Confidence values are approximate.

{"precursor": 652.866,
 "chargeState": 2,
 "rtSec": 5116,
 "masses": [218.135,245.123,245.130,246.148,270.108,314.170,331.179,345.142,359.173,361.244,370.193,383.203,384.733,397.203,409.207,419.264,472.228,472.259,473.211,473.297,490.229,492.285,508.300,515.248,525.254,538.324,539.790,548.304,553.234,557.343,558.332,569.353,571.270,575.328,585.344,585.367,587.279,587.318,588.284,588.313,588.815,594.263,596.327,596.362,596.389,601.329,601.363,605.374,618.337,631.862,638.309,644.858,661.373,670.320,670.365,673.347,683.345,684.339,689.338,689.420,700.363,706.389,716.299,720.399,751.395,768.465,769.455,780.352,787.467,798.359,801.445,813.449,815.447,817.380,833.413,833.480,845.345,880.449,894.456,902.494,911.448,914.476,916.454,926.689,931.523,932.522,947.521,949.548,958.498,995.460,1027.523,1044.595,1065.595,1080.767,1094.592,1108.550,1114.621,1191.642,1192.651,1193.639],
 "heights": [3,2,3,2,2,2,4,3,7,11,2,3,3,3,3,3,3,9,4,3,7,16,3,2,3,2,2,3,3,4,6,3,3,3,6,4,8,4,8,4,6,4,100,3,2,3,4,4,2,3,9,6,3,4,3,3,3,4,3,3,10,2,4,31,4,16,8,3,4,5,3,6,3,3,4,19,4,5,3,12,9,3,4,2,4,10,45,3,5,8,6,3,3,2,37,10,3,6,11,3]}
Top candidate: LPFNIDIMTLK (confident)
PTMs: none
Theoretical neutral mass: 1303.7210 Da
Cleavages seen: 8 of 10
Precursor neutral mass: 1303.717 Da
Residues whose order the peaks leave open: T9-K11
Explained peaks: 245.130 is int(PF), 359.173 is int(PFN), 361.244 is y3, 472.259 is b4, 490.229 is int(FNID), 492.285 is y4, 557.343 is a5, 585.344 is b5, 587.279 is int(PFNID), 587.318 is y10-H2O 2+, 596.327 is y10 2+, 605.374 is y5, 683.345 is b6-NH3, 700.363 is b6, 720.399 is y6, 813.449 is b7, 833.480 is y7, 947.521 is y8, 1027.523 is b9-H2O, 1094.592 is y9, 1191.642 is y10

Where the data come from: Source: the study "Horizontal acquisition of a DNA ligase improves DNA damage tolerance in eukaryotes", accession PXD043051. The sample under study is from Adineta vaga. Conditions of this sample: material: whole animal soluble protein extract. The digest was prepared with trypsin. The mass spectrometer used for acquisition was timsTOF Pro.